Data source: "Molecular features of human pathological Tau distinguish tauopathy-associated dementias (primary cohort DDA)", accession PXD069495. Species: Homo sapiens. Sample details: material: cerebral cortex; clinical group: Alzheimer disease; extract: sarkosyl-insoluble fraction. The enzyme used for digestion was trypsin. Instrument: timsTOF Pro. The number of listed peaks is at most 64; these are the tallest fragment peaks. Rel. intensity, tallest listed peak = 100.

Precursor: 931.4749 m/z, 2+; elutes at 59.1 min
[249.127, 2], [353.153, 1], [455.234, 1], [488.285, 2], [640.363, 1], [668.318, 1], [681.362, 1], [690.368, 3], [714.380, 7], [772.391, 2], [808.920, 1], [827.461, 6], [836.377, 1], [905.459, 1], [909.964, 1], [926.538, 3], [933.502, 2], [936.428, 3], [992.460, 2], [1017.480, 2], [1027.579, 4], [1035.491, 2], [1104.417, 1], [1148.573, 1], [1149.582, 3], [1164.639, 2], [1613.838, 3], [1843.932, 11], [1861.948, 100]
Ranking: {"TFAYTNHTVLPEALER": "99%"}
Modified residues: none | Formula: C84H128N22O26 | Calculated monoisotopic mass: 1860.9370 Da | Precursor error: -0.9 ppm | Matched intensity: 82% | Bonds covered: 8 of 15 | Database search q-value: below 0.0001 | Protein's organism: Homo sapiens | Order not fixed by the main ion series: T1-F2, A3-Y4, T5-N6, P11-E12, A13-R16
Peak labels: 488.285 y4, 714.380 y6, 827.461 y7, 926.538 y8, 1027.579 y9, 1164.639 y10, 690.368 y12++, 1613.838 y14, 249.127 b2, 936.428 b8, 1035.491 b9, 1148.573 b10, 681.362 y12-H2O++, 1017.480 b9-H2O, 1861.948 parent